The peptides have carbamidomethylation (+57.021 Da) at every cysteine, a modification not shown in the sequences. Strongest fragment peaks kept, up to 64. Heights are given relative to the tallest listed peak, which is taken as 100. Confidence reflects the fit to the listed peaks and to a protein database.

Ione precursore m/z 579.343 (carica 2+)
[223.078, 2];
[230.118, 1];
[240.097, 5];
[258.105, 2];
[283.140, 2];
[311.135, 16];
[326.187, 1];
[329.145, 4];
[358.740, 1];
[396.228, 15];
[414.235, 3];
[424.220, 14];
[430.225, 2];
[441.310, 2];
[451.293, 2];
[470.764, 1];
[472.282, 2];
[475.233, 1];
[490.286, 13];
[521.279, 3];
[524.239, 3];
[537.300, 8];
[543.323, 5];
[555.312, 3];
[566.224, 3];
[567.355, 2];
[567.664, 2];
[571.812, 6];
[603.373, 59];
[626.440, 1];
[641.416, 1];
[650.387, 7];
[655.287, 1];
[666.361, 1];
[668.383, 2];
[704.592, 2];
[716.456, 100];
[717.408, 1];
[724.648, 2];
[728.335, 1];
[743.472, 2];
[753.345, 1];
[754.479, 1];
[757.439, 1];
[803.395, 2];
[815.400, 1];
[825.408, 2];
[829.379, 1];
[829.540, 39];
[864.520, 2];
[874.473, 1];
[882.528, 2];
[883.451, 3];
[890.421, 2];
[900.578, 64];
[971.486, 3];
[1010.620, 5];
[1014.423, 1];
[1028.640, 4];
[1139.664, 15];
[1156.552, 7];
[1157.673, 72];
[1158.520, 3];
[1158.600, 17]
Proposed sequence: EQAILLK[hydroxyisobutyryl]EK (confidence 0.90)
Modified residues: hydroxyisobutyrylation on K7 | Molecular formula: C52H92N12O17 | Intensity explained: 76% | Backbone bonds with an ion: 7 of 8 | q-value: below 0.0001 | From protein: Complement component C9 (C9, P06683) | Position in protein: 437-445 | Species: Mus musculus | Neutral mass: 1156.671 Da
What each peak is: 716.456 y5, 1157.673 precursor, 900.578 y7, 603.373 y4, 829.540 y6, 311.135 b3-H2O, 424.220 b4-H2O, 490.286 y3, 537.300 b5-H2O, 650.387 b6-H2O, 240.097 b2-H2O, 1010.620 y8-H2O, 329.145 b3, 1028.640 y8, 555.312 b5, 864.520 b7-H2O, 472.282 y3-H2O, 882.528 b7, 258.105 b2, 441.310 internal LLK[hydroxyisobutyryl]

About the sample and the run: Sample origin: Mus musculus. Recorded for this sample: material: kidney. The peptides come from proteins digested with trypsin. MS instrument: timsTOF Pro. Fragment peaks have been charge-reduced to 1+ wherever their charge could be determined.